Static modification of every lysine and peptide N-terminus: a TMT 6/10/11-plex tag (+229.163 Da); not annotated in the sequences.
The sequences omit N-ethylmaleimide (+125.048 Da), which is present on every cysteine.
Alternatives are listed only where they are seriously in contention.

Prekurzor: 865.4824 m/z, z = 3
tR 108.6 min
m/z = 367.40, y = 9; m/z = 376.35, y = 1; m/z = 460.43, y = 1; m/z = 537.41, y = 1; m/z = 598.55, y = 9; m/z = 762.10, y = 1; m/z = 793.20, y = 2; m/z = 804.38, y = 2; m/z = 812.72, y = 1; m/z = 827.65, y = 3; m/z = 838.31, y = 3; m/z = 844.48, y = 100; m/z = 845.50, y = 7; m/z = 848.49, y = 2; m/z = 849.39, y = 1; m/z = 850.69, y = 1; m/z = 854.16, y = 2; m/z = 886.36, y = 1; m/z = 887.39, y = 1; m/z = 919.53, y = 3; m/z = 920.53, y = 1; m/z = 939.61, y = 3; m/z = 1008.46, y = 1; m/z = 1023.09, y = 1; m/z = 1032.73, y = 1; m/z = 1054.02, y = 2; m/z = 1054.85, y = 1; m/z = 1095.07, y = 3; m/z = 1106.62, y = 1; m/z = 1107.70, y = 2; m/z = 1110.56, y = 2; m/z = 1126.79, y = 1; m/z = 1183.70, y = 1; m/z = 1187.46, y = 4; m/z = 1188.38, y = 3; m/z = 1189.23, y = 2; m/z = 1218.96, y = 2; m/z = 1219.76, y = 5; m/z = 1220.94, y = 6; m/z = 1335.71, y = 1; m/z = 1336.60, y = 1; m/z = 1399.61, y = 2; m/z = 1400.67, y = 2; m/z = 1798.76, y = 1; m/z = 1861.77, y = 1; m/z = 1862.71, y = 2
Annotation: 367.40 -> y2^2, 598.55 -> y6^2, 838.31 -> b11^2, 919.53 -> y4, 1400.67 -> b9+i, 1399.61 -> b9, 920.53 -> y4+i
Peptide matches:
1. LM(+15.99)CPQEIVDYIADKK - 90%
Modifications: oxidation on M2; Share of listed intensity explained: 15%; Bonds covered: 3 of 14; Residues the ladder does not order: L1-D9, Y10-I11, A12-D13

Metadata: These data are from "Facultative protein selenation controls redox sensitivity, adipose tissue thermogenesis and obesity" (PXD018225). organism=Mus musculus. The peptides result from digestion with trypsin. Acquisition: CID on LTQ Orbitrap Velos. Fragment m/z values are accurate only to about 0.5.